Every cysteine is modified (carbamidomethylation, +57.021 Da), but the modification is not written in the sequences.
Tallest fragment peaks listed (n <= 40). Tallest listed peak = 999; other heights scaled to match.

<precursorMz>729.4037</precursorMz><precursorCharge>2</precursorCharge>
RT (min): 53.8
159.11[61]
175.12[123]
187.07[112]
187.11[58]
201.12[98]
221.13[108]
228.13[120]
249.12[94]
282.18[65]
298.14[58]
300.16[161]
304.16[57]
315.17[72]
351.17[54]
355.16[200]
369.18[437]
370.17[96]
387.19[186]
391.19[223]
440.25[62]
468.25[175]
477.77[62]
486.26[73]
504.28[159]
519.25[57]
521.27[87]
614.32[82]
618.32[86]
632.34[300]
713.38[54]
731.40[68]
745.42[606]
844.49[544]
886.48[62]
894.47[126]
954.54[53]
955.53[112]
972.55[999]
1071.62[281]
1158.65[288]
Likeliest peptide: ADLSVQVIQLSER (0.99)
PTMs: none; Molecular formula: C62H108N18O22; Share of listed intensity explained: 81%; Taxon: Psylliodes chrysocephalus; Measured neutral mass: 1456.793 Da; Order not fixed by the main ion series: A1-D2
Peak assignments:
m/z 972.55: y8
m/z 745.42: y6
m/z 844.49: y7
m/z 369.18: b4-H2O
m/z 632.34: y5
m/z 1158.65: y10
m/z 1071.62: y9
m/z 391.19: y3
m/z 387.19: b4
m/z 468.25: b5-H2O
m/z 300.16: b3
m/z 504.28: y4
m/z 175.12: y1
m/z 228.13: int VQ
m/z 955.53: y8-NH3
m/z 187.07: b2
m/z 201.12: int LS
m/z 614.32: b6
m/z 486.26: b5
m/z 315.17: int SVQ
m/z 477.77: y8-H2O²⁺
m/z 159.11: int SV-CO
m/z 187.11: int SV
m/z 304.16: y2
m/z 713.38: b7

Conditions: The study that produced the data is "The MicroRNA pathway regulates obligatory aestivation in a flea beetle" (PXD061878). Material from Psylliodes chrysocephalus was analysed. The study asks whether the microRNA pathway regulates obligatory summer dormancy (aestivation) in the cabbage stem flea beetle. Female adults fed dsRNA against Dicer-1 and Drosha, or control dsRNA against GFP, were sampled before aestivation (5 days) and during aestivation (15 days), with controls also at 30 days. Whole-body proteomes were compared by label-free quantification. Recorded for this sample: material: whole body, adult females (pool of 4). Digestion protease: trypsin. Acquisition details: instrument Q Exactive, fragmentation HCD.